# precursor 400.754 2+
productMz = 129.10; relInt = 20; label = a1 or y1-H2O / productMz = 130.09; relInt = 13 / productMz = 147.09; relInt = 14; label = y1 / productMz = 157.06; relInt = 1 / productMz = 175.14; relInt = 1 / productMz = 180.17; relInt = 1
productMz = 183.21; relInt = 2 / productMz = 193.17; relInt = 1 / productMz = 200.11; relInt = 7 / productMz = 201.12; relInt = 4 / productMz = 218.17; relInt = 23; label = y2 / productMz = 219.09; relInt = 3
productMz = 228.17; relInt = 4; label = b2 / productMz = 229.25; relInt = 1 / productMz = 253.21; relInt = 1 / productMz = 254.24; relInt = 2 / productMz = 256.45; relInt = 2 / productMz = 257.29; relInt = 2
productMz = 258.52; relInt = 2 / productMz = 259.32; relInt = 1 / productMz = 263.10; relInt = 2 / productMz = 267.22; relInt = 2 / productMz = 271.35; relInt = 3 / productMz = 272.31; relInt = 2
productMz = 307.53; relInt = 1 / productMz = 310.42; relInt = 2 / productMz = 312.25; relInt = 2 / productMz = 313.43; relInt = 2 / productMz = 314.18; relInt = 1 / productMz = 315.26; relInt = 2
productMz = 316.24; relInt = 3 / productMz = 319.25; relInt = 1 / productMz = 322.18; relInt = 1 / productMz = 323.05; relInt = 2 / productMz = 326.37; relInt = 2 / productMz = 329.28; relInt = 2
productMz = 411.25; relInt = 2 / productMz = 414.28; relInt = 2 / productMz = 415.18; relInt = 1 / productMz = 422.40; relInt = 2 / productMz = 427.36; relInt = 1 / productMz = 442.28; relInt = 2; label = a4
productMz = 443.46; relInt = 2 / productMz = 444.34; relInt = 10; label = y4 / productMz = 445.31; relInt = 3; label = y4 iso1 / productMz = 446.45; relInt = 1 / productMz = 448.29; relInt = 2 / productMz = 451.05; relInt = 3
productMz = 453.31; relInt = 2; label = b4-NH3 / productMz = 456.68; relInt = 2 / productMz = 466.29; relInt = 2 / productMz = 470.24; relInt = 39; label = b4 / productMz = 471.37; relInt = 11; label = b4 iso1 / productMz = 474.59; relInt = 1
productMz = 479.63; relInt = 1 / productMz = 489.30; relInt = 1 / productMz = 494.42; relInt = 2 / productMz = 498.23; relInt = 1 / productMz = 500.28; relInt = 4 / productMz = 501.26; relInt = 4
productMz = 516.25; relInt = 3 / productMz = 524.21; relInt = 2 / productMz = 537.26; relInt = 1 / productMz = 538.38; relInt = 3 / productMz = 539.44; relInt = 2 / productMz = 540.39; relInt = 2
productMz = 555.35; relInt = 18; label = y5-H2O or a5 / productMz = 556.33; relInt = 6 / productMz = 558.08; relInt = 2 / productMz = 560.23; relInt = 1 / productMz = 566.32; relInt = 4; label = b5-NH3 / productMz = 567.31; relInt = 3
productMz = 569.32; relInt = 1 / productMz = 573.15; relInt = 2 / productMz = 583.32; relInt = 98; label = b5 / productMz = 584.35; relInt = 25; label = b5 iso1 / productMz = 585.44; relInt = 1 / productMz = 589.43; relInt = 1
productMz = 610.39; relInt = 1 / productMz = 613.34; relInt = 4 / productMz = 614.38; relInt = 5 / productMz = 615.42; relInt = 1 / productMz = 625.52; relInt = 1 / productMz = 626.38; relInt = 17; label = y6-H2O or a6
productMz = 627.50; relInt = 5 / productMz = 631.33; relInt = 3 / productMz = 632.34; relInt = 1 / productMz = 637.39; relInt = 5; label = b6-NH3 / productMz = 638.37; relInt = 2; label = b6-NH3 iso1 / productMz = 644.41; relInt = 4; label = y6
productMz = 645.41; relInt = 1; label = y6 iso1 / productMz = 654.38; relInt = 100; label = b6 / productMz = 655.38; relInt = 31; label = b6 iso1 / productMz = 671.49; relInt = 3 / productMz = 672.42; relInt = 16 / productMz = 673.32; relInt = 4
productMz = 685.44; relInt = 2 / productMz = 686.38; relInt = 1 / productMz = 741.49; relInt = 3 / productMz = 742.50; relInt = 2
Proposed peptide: RAEIIAK
Estimated probability: 0.99
Not ruled out: -
Molecular formula: C35H65N11O10
Theoretical neutral mass: 799.4916 Da
Share of listed intensity explained: 69%
Cleavages seen: 6 of 6
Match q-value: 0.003
Observed mass: 799.493 Da
Order not shown by the fragments: none

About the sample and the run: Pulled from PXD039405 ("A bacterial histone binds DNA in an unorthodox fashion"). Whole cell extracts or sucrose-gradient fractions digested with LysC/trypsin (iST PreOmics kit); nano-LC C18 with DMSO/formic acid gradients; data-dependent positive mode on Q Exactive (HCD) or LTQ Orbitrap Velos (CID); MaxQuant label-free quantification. The sample: organism: Bdellovibrio bacteriovorus; material: cells; extract: sucrose gradient top fraction (soluble cytosolic proteins); method: LTQ Orbitrap Velos, CID, 120 min stepped gradient. The sample was digested using trypsin. Fragmentation technique: CID. Fragment m/z values are accurate only to about 0.5.